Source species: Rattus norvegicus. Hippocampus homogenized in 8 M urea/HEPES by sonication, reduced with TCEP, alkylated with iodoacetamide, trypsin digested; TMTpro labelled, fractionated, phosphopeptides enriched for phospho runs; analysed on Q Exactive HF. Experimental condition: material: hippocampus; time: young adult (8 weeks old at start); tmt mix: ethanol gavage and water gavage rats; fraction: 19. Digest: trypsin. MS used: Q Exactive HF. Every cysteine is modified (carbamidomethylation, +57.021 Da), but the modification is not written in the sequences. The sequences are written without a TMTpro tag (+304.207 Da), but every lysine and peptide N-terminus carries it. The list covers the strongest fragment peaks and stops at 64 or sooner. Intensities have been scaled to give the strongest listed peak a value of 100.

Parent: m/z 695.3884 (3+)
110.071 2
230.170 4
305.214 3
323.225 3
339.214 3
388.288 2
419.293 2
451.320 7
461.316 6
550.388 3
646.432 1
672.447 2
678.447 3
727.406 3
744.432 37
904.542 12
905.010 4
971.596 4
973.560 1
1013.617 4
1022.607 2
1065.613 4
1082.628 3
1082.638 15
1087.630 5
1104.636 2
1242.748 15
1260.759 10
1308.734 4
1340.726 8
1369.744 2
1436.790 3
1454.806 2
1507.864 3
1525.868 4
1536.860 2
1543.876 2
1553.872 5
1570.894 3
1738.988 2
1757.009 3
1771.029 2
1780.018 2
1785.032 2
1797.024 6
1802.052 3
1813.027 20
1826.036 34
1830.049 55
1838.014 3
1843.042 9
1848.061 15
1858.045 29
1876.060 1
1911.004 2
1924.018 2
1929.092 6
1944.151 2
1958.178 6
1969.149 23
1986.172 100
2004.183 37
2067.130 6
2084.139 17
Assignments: 451.320 (y1 +K), 550.388 (y2 +V), 678.447 (y3 +Q), 904.542 (y5 +PE), 1340.726 (y8 +IRS(+79.97)), 461.316 (b1 +R), 744.432 (b4 +PAD), 1013.617 (b6 +IR), 973.560 (y6-H3PO4), 1242.748 (y8-H3PO4), 1525.868 (y11-H3PO4), 727.406 (b4-NH3), 1082.638 (b7-H3PO4), 1308.734 (b9-H3PO4), 1436.790 (b10-H3PO4), 2084.139 (precursor), 305.214 (tag ion)
Peptide matches:
* RPADIRS(+79.97)PEQVK (secure)
Mass error: -0.1 ppm
Cleavages seen: 7 of 11
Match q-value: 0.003
Source protein: Neurofilament heavy polypeptide (Nefh, P16884)
Protein positions: 840-851
Protein's organism: Rattus norvegicus
Stretches of unproven order: P2-D4, I5-R6, P8-E9